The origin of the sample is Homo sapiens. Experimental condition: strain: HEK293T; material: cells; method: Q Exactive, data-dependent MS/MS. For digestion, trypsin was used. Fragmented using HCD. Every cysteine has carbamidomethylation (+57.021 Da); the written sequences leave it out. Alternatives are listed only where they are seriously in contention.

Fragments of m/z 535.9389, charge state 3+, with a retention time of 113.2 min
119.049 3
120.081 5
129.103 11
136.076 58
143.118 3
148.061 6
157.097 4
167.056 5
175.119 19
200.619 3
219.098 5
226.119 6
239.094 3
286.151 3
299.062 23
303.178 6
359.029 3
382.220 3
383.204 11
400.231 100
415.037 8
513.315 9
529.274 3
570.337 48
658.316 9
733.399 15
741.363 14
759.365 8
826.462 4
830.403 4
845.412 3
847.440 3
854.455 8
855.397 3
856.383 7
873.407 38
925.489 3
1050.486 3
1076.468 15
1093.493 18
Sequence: (+43.01)-LTRDETNYGIPQR
Chance of being right: 99%
Modified residues: carbamylation on the N-terminus | Chemical formula: C67H108N22O24 | Theoretical neutral mass: 1604.7907 Da | Precursor error: +2.6 ppm | From protein: Small ribosomal subunit protein RACK1 (RACK1, P63244) | Protein positions: 45-57 | Protein's organism: Homo sapiens | Precursor neutral mass: 1604.795 Da | Stretches of unproven order: T2-D4
Matched peaks: {"a1": 129.103, "immonium Y": 136.076, "b1": 157.097, "y1": 175.119, "y3²⁺": 200.619, "int PQ": 226.119, "y2-NH3": 286.151, "y2": 303.178, "y3-H2O": 382.220, "y3-NH3": 383.204, "y3": 400.231, "y4": 513.315, "b4": 529.274, "y5": 570.337, "b5": 658.316, "y6": 733.399, "b6": 759.365, "a7": 845.412, "y7": 847.440, "b7-H2O": 855.397, "b7-NH3": 856.383, "b7": 873.407, "b9-NH3": 1076.468, "b9": 1093.493}